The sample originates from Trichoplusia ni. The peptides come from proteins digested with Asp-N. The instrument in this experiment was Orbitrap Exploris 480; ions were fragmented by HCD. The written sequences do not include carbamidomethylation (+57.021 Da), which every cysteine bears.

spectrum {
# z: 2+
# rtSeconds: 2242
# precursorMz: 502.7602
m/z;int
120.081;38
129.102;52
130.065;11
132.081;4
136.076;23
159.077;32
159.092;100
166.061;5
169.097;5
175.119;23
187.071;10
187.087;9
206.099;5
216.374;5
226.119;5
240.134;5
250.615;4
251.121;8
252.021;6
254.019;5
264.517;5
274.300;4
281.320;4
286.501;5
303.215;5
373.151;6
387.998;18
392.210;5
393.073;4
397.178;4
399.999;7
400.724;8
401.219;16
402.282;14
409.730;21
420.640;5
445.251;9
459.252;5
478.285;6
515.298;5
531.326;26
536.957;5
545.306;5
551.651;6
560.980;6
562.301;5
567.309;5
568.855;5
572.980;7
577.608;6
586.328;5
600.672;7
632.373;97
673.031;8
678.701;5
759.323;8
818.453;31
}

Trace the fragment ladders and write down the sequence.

Since the precursor at m/z 502.7602 has charge 2+, its neutral mass is 1003.506 Da.

y series read C-terminus first; origin at water plus a proton (19.018):
y1 175.119: +156.101 = R
y2 303.215: +128.096 = K
y3 402.282: +99.067 = V
y4 531.326: +129.044 = E
y5 632.373: +101.047 = T
y6 818.453: +186.080 = W
From the end of the y ladder to the whole peptide (MH+): 186.06 = tentatively W, or A + D, or E + G, order unknown

For the b series, read from the N-terminus and start from a proton (1.007):
b 187.071: +186.064 = tentatively W, or A + D, or E + G, order unknown
b 373.151: +186.080 = W

What the steps support is <gap 186.064>WTEVKR; they leave the rest open.

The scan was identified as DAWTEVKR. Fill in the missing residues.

DA accounts for the 186.064 gap (calc. 186.064).
Whole peptide: calculated 1003.509 Da, measured 1003.506.

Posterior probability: 0.99
Explained peaks: {"175.12": "y1", "303.22": "y2", "402.28": "y3", "531.33": "y4", "632.37": "y5", "818.45": "y6", "409.73": "y6^2", "445.25": "y7^2", "187.07": "b2", "373.15": "b3", "400.72": "y6-18^2", "401.22": "y6-17^2", "159.08": "a2", "159.09": "imm(W)"}